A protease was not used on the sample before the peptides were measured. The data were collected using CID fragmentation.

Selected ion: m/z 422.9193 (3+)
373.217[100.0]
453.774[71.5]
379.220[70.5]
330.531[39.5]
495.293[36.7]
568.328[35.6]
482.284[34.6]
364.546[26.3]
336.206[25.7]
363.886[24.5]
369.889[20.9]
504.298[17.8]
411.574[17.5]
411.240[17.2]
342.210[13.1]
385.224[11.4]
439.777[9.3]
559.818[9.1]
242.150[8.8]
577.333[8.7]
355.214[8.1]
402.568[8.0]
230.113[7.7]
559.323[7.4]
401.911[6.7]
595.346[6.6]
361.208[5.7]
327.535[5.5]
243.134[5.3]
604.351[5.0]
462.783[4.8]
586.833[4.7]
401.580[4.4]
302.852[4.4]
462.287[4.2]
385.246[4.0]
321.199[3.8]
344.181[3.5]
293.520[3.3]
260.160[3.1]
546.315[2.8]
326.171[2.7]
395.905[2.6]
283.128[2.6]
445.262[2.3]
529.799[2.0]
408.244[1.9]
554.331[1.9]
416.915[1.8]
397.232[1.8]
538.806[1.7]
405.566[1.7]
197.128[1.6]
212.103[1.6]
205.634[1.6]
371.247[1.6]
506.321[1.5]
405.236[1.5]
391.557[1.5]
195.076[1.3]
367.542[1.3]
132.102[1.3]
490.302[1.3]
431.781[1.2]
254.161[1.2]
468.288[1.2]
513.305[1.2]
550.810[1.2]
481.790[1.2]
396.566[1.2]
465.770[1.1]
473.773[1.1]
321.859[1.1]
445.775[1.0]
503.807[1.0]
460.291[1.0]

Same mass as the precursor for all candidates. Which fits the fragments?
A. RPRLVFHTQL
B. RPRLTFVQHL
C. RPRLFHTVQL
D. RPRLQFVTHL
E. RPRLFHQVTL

Candidate A.

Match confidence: 99%
Labelled peaks: 132.102 y1, 205.634 b3 2+, 242.150 y2-H2O, 243.134 y2-NH3, 254.161 b2, 260.160 y2, 344.181 y3-NH3, 361.208 y3, 385.246 b6 2+, 416.915 prec-H2O 3+, 445.262 b7-NH3 2+, 453.774 b7 2+, 495.293 b8-H2O 2+, 504.298 b8 2+, 506.321 b4-NH3, 559.323 b9-H2O 2+, 559.818 b9-NH3 2+, 568.328 b9 2+